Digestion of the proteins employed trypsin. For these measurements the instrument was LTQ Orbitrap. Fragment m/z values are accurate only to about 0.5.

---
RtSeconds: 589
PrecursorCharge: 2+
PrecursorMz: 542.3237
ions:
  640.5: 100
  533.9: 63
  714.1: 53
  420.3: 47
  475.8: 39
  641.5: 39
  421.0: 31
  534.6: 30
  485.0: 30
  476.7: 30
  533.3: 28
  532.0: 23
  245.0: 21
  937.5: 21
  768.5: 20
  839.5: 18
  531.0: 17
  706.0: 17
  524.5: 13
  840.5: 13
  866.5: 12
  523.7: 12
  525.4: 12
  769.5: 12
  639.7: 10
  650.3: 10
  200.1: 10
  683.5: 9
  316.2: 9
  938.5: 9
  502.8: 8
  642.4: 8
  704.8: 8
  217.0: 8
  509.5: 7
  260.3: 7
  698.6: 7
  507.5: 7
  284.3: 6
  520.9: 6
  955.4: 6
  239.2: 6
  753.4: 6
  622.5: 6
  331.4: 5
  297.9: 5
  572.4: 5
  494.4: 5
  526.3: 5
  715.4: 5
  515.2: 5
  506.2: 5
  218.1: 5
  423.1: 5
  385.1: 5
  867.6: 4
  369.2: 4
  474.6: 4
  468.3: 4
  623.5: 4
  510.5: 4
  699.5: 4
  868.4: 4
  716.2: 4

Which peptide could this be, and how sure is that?
DEAKPVILAK, probability 99%

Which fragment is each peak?
640.5 [y6], 420.3 [y8++], 641.5 [y6 13C], 485.0 [y9++], 533.3 [parent-H2O++], 245.0 [b2], 937.5 [b9], 768.5 [y7], 839.5 [y8], 866.5 [b8], 769.5 [y7 13C], 200.1 [y2-H2O], 316.2 [b3], 938.5 [b9 13C], 217.0 [a2], 753.4 [b7], 867.6 [b8 13C]

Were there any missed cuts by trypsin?
Missed cleavages: none.

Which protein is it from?
2-methylcitrate dehydratase (LEL_07202, A0A168FI10, Akanthomyces lecanii), residues 498 to 507.

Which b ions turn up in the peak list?
b2, b3, b7, b8 and b9.